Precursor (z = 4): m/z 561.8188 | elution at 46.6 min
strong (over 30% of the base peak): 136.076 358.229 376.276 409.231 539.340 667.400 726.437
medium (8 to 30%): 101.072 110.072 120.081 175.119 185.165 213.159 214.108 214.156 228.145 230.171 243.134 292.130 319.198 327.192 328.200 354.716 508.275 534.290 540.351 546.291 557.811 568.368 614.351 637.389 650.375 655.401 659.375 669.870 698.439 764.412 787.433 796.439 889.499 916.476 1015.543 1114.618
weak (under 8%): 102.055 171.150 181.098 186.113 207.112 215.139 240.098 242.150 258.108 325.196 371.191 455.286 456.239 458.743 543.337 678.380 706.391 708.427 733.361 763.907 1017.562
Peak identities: [(175.12, "y1"), (409.23, "y3"), (546.29, "y4"), (659.38, "y5"), (787.43, "y6"), (916.48, "y7"), (458.74, "y7^2+"), (1015.54, "y8"), (508.28, "y8^2+"), (1114.62, "y9"), (557.81, "y9^2+"), (614.35, "y10^2+"), (678.38, "y11^2+"), (358.23, "b2"), (455.29, "b3"), (568.37, "b4"), (655.40, "b5"), (726.44, "b6"), (889.50, "b7"), (1017.56, "b8"), (669.87, "y11-NH3^2+"), (637.39, "b5-H2O"), (708.43, "b6-H2O"), (698.44, "a6"), (185.17, "internal-IV-CO"), (213.16, "internal-IV"), (214.16, "internal-QI-CO"), (240.10, "internal-EQ-H2O"), (242.15, "internal-QI"), (258.11, "internal-EQ"), (292.13, "internal-YQ"), (371.19, "internal-EQL"), (101.07, "Imm-Q"), (102.06, "Imm-E"), (110.07, "Imm-H"), (136.08, "Imm-Y"), (230.17, "intact tag")]
Peptide call: [TMT6plex]-GAPISAYQIVVEQLHPHR
Conf.: confident
Formula: C99[13C]4H163N28[15N]O27; Monoisotopic mass: 2243.2378 Da; Error: +3.7 ppm; Share of listed intensity explained: 63%; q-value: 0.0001; Protein match: protein-tyrosine-phosphatase (Ptprk, A0ABK0LF19); Location: 623-640; Organism: Rattus norvegicus; Residues the ladder does not order: G1-A2, P16-H17

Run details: In terms of species, the sample is from Rattus norvegicus. Conditions of this sample: material: adenohypophysis; multiplexed conditions: negative control and GnRH (gonadorelin) treated. Enzymatic digestion was performed using trypsin. The spectra come from Q Exactive HF, and fragmentation was by HCD.